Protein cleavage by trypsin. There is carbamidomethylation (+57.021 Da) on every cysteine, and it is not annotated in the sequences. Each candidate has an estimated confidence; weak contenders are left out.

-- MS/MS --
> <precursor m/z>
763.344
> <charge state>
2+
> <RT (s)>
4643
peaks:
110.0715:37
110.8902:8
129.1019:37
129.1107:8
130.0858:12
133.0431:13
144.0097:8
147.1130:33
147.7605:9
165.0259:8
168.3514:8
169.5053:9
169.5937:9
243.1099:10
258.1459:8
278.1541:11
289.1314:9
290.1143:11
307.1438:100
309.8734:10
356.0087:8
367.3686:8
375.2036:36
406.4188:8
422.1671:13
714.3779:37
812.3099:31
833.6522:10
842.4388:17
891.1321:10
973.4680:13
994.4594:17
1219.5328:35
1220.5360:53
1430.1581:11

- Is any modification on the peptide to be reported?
  The answer is no.

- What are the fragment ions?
  147.1130 (y1 +K) | 307.1438 (y2 +C) | 422.1671 (y3 +D) | 812.3099 (y7) | 714.3779 (b6) | 842.4388 (b8 +AG) | 973.4680 (b9 +M) | 1219.5328 (b11 +MD) | 129.1019 (y1-H2O) | 130.0858 (y1-NH3) | 289.1314 (y2-H2O) | 290.1143 (y2-NH3) | 133.0431 (immonium C(cam))

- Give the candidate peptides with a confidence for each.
  LRDLTDAGMMDCK
Certainty: 99%

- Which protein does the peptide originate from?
  Elongation factor Ts (tsf, P55975, Helicobacter pylori), residues 12 to 24.

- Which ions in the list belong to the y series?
  y1, y2, y3 and y7.

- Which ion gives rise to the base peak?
  m/z 307.1438: y2, the last 2 residues (CK), charge 1+.